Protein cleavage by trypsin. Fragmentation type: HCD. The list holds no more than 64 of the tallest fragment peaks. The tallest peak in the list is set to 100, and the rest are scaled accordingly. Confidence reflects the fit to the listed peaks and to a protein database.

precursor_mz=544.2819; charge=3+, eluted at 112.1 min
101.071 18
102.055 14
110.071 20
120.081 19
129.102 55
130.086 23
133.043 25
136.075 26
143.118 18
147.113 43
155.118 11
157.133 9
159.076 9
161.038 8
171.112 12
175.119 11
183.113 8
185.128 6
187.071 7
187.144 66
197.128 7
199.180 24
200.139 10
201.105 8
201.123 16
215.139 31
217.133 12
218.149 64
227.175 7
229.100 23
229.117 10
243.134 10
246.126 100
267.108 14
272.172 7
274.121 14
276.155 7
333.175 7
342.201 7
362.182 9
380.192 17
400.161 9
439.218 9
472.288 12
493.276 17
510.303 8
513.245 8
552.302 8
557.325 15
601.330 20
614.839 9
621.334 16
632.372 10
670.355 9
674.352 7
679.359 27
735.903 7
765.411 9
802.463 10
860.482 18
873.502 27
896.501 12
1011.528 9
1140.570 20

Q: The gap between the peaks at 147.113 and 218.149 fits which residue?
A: Gap 71.036: alanine (A), residue mass 71.037.

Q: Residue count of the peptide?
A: Residues: 14.

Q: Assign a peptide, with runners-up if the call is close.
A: C[+57.0215]LEDGIRLPMLDAK (firm, 99%)

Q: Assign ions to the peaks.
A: [(102.055, "imm E"), (129.102, "y1-H2O"), (130.086, "y1-NH3"), (133.043, "a1"), (147.113, "y1"), (200.139, "y2-H2O"), (201.123, "y2-NH3"), (218.149, "y2"), (246.126, "a2"), (274.121, "b2"), (333.175, "y3"), (557.325, "y10^2+"), (614.839, "y11^2+"), (670.355, "y12-H2O^2+"), (674.352, "y6"), (679.359, "y12^2+"), (735.903, "y13^2+")]